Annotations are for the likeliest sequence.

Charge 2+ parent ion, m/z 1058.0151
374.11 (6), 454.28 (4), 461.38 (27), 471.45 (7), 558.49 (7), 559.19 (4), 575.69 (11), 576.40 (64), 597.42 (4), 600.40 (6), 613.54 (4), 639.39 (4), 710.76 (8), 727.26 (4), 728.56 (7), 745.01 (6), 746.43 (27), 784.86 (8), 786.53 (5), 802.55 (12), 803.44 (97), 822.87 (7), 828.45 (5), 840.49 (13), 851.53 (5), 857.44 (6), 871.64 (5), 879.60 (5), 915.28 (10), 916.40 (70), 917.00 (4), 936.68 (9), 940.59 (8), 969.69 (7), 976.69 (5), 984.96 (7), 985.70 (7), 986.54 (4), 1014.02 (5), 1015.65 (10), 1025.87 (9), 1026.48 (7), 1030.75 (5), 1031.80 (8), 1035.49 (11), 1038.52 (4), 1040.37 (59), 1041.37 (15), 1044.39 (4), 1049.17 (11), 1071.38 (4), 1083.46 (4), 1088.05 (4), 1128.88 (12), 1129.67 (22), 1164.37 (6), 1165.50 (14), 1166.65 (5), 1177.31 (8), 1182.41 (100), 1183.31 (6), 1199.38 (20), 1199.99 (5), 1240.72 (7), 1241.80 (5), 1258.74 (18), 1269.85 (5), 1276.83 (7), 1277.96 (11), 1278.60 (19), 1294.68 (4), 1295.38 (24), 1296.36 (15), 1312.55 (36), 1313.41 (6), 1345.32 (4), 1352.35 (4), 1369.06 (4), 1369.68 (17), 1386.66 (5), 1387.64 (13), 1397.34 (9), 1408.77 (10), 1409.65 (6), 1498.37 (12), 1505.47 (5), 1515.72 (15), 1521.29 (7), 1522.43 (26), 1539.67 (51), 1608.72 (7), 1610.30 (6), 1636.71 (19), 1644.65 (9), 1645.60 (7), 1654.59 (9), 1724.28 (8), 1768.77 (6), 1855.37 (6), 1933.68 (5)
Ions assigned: 374.11 = y3 +NLK, 461.38 = y4 +S, 576.40 = y5 +N[Deamidated], 746.43 = y7 +GL, 803.44 = y8 +G, 916.40 = y9 +L, 1015.65 = y10 +V, 1129.67 = y11 +N, 1258.74 = y12 +E, 1387.64 = y13 +E, 1515.72 = y14 +Q, 1644.65 = y15 +E, 879.60 = y16++ +I, 936.68 = y17++ +N, 600.40 = b5, 857.44 = b7 +QE, 1199.38 = b10 +ENV, 1312.55 = b11 +L, 1369.68 = b12 +G, 1539.67 = b14 +GL, 1654.59 = b15 +N[Deamidated], 559.19 = y5-NH3, 786.53 = y8-NH3, 1240.72 = y12-H2O, 454.28 = b4-NH3, 840.49 = b7-NH3, 1083.46 = b9-NH3, 1182.41 = b10-NH3, 1294.68 = b11-H2O, 1408.77 = b13-H2O, 1636.71 = b15-H2O, 1049.17 = prec-H2O++, 1183.31 = b10-NH3 iso1, 1313.41 = b11 iso1, 1645.60 = y15 iso1
Shortlist:
  QDNIEQEENVLGGLN[Deamidated]SNLK (95%)
Mods: deamidation on N15
Chemical formula: C87H143N25O36
Bonds covered: 14 of 18
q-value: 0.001
Precursor neutral mass: 2114.016 Da
Stretches of unproven order: Q1-D2, G13-L14, N17-K19

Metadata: The study covers Bathymodiolus thermophilus and Bathymodiolus azoricus. The sample: material: gill tissue. The digestion used trypsin. Fragments were measured at unit resolution, so match them within 0.5 m/z.